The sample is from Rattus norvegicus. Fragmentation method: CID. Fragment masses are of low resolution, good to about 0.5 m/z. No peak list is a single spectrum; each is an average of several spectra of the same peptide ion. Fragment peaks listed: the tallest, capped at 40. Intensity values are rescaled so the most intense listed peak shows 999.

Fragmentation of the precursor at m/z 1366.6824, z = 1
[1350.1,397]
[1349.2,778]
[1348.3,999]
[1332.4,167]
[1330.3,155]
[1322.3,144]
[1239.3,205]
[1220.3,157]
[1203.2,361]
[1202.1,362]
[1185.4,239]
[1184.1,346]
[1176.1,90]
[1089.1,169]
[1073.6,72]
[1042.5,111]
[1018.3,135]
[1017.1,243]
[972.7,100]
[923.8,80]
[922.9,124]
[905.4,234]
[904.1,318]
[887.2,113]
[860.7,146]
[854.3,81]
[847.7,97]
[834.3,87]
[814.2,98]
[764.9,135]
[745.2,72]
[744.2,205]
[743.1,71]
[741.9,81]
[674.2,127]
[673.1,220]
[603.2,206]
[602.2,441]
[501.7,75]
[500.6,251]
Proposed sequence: YWLC[+57.0215]AATGPSIK
Conf.: 99%
Other contenders: none found
Mods: carbamidomethylation on C4 | Theoretical neutral mass: 1365.6751 Da | Organism: Rattus norvegicus | Residues the ladder does not order: Y1-W2, T7-I11
Fragment assignments:
ion	m/z
y6	602.2
y7	673.1
y8	744.2
y9	904.1
y10	1017.1
b6	764.9
b11	1220.3
y11-H2O	1185.4
b10-H2O	1089.1
b11-H2O	1202.1
precursor-H2O	1348.3
y6+i	603.2
y7+i	674.2
y8+i	745.2